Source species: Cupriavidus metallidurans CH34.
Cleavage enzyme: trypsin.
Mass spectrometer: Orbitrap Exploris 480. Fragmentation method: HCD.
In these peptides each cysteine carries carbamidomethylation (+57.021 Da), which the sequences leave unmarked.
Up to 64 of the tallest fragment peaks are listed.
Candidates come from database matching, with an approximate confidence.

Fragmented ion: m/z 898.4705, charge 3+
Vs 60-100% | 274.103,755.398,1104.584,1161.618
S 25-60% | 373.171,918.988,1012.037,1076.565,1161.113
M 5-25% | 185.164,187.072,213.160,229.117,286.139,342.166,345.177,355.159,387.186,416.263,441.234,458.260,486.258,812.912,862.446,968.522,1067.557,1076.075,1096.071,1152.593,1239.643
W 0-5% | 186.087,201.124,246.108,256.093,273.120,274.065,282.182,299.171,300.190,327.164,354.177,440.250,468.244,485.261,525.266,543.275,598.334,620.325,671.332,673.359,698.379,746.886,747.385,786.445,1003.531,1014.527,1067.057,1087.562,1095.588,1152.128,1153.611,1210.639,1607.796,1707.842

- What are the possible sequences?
  SGEVLGQSVIVDNRPGAGGNIGAEAVAR
Certainty: secure, 99%

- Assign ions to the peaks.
  internal-VL-CO	185.164
internal-GQ	186.087
internal-GE	187.072
internal-EV-CO	201.124
internal-VL	213.160
internal-EV	229.117
a3	246.108
b3-H2O	256.093
internal-GQS	273.120
b3	274.103
internal-SVI-H2O	282.182
internal-GEV	286.139
internal-LGQ	299.171
internal-SVI	300.190
a4	345.177
b4-H2O	355.159
b4	373.171
y4	416.263
a5	458.260
b5-H2O	468.244
b5	486.258
b6-H2O	525.266
b6	543.275
y6-H2O	598.334
y14 2+	620.325
b7	671.332
y7	673.359
y15 2+	698.379
y16-NH3 2+	746.886
y16-NH3 2+ iso1	747.385
y16 2+	755.398
y8	786.445
y17 2+	812.912
y18 2+	862.446
y19 2+	918.988
y20 2+	968.522
y21-NH3 2+	1003.531
y21 2+	1012.037
y11	1014.527
y22-H2O 2+	1067.057
y12-H2O	1067.557
y22 2+	1076.075
y23-H2O 2+	1095.588
y23-NH3 2+	1096.071
y23 2+	1104.584
y24-H2O 2+	1152.128
y24-NH3 2+	1152.593
y24 2+	1161.113
y24 2+ iso1	1161.618
y25 2+	1210.639
y14	1239.643
y17-NH3	1607.796

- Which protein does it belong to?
  Extra-cytoplasmic solute receptor protein (bug, Q1LEF5), residues 59 to 86.

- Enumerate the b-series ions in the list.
  b3, b4, b5, b6 and b7.

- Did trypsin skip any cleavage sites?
  No, none.

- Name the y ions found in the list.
  y4, y7, y8, y11, y14, y15, y16, y17, y18, y19, y20, y21, y22, y23, y24 and y25.